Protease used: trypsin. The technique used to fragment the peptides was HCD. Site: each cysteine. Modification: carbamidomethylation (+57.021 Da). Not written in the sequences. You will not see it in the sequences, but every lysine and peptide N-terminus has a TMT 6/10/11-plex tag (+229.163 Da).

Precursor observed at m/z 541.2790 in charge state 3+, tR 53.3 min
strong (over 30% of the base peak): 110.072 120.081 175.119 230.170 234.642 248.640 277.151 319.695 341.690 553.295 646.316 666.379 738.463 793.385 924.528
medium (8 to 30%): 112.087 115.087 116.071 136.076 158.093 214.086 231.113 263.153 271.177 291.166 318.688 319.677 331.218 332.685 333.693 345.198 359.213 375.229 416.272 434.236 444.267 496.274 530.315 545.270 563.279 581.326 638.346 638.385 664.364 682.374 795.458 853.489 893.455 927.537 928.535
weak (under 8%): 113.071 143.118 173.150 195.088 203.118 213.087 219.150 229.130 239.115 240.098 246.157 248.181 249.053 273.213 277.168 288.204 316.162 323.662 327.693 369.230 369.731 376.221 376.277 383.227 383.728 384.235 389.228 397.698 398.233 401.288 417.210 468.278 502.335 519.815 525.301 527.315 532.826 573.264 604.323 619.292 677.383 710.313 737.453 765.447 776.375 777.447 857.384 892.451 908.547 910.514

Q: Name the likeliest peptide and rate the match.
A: EHGLVFM[Oxidation]ETSAR 0.99

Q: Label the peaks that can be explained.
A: 110.072: imm H, 112.087: imm R-17, 120.081: imm F, 158.093: y1-17, 175.119: y1, 195.088: internal HG, 229.130: y2-17, 230.170: cleaved tag, 246.157: y2, 248.640: b2(2+), 277.151: b3(2+), 316.162: y3-17, 331.218: a1, 333.693: b4(2+), 359.213: b1, 383.227: b5(2+), 417.210: y4-17, 434.236: y4, 468.278: a2, 496.274: b2, 525.301: a3, 545.270: y5-18, 553.295: b3, 563.279: y5, 638.385: a4, 646.316: y6-64, 666.379: b4, 710.313: y6, 737.453: a5, 765.447: b5, 793.385: y7-64, 857.384: y7, 892.451: y8-64

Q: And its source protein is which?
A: Ras-related protein Rab-2 (Rab2, O18333), residues 140 to 151.

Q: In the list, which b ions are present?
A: b1, b2, b3, b4 and b5.

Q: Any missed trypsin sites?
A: None present.

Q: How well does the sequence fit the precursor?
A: Theoretical m/z = 541.2784, thus error = +1.2 ppm.